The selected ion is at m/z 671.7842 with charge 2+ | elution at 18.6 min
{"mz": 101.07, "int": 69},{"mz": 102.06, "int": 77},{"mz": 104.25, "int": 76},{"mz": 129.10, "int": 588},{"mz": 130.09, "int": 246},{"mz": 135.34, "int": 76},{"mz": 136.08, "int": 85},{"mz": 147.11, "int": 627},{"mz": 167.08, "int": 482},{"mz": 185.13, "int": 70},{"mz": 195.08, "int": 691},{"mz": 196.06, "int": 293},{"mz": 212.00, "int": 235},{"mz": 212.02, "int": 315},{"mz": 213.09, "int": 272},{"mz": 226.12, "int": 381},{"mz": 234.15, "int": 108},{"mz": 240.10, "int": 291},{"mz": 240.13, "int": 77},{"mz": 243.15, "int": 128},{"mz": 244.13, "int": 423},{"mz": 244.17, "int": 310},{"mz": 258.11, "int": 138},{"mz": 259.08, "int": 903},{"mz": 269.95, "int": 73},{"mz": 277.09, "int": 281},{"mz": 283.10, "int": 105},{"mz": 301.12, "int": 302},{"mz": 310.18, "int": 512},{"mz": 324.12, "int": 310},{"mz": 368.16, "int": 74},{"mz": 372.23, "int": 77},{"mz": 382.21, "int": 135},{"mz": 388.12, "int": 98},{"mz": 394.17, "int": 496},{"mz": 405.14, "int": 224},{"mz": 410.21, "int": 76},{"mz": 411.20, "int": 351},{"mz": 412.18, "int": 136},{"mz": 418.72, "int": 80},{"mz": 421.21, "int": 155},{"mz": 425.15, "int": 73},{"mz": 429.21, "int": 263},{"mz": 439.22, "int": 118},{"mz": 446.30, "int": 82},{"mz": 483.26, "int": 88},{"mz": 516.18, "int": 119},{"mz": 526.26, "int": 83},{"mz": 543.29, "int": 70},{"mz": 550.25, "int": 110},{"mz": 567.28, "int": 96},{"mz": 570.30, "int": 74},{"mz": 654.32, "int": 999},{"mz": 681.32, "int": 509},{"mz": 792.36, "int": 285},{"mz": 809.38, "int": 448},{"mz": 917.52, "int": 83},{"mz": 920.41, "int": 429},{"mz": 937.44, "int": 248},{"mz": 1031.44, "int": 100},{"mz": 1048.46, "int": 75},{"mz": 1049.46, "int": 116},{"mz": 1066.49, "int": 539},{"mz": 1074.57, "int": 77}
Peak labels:
259.08: b2-H2O+
147.11: y1+
129.10: y1-H2O+
1066.49: y8+
310.18: y2+
681.32: y5+
809.38: y6+
920.41: y7-NH3+
792.36: y6-NH3+
277.09: b2+
213.09: b2-CH4SO+
937.44: y7+
130.09: y1-NH3+
405.14: internal M(+15.99)EQ
421.21: y3-H2O+
516.18: b4-H2O+
439.22: y3+
1049.46: y8-NH3+
550.25: y4-NH3+
388.12: b3-H2O+
567.28: y4+
136.08: imm. Y
102.06: a1+
101.07: imm. Q
Call: EM(+15.99)EQQNQEYK (0.99)
Calculated monoisotopic mass: 1341.5507 Da
Precursor mass error: +2.3 ppm
Share of listed intensity explained: 46%
Bonds covered: 8 of 9

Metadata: This one is from Homo sapiens. Experimental condition: material: stimulated saliva; extract: LysC and trypsin digest; method: nano-LC C18 reversed phase, Q Exactive HF, top12 DDA HCD. Spectra were acquired by HCD fragmentation.